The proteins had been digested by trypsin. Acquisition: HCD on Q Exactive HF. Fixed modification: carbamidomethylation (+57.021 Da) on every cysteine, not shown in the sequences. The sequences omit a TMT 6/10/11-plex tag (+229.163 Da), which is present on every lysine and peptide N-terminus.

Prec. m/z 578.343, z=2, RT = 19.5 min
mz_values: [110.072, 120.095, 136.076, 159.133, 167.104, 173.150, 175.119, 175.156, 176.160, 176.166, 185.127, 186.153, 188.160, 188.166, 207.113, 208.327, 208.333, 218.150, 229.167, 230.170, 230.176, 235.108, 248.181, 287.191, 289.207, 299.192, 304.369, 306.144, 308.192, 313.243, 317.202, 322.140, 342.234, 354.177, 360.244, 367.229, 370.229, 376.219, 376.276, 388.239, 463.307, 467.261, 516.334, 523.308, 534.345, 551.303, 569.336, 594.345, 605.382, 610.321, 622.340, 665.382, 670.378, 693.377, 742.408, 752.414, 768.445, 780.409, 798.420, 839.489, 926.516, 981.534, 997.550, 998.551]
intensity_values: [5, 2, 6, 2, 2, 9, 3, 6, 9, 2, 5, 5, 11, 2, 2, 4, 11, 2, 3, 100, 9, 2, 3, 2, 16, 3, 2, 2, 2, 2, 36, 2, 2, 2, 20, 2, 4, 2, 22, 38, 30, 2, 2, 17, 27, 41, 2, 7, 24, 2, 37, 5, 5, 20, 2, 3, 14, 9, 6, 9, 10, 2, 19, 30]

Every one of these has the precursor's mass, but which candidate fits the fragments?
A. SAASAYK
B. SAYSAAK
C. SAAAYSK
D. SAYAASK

D.

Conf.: 0.99
Marked peaks:
- 230.170: whole tag
- 551.303: b3
- 388.239: b2
- 622.340: b4
- 317.202: b1
- 463.307: y2
- 534.345: y3
- 605.382: y4
- 376.276: y1
- 360.244: a2
- 693.377: b5
- 523.308: a3
- 289.207: a1
- 768.445: y5
- 780.409: b6
- 839.489: y6
- 594.345: a4
- 136.076: imm Y
- 665.382: a5
- 370.229: b2-H2O
- 752.414: a6
- 306.144: internal-AYA
- 207.113: internal-AY-CO
- 516.334: y3-H2O
- 569.336: parent-H2O^2
- 235.108: internal-AY